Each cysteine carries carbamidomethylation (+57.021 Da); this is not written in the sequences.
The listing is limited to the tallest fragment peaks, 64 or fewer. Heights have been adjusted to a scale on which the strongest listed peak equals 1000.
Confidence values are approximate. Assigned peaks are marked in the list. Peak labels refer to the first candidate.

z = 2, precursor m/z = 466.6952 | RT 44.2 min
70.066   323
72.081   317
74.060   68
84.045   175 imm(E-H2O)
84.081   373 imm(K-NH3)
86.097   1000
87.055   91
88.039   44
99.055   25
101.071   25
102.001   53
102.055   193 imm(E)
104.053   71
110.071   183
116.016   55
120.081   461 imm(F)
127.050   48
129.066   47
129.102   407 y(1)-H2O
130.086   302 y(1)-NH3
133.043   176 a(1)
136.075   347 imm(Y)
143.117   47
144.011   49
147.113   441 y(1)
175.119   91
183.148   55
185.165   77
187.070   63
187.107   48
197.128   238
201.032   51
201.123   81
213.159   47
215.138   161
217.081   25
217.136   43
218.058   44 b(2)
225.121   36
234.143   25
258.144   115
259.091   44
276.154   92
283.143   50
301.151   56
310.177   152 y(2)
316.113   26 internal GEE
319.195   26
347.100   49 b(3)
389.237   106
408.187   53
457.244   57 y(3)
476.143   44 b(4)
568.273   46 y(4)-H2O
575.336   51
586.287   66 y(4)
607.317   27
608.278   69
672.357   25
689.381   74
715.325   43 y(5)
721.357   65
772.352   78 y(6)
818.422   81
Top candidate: CGEEFYK
Confidence: secure, 99%
Modified residues: only the fixed ones | Elemental formula: C41H57N9O14S | Calculated mass: 931.3746 Da | Precursor error: +1.4 ppm | Intensity explained: 44% | Cleavages seen: 6 of 6 | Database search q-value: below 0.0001 | From protein: PACSIN (MEDL_31775, A0A8S3SMM5) | Position in protein: 541-547 | Observed mass: 931.376 Da

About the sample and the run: Sample species: Mytilus edulis. Experimental condition: material: digestive gland mitochondria; extract: phosphoprotein enrichment; treatment: hypoxia-reoxygenation (10 min anoxia, 15 min reoxygenation). Proteins were cut into peptides with trypsin. Analysis was carried out on Q Exactive.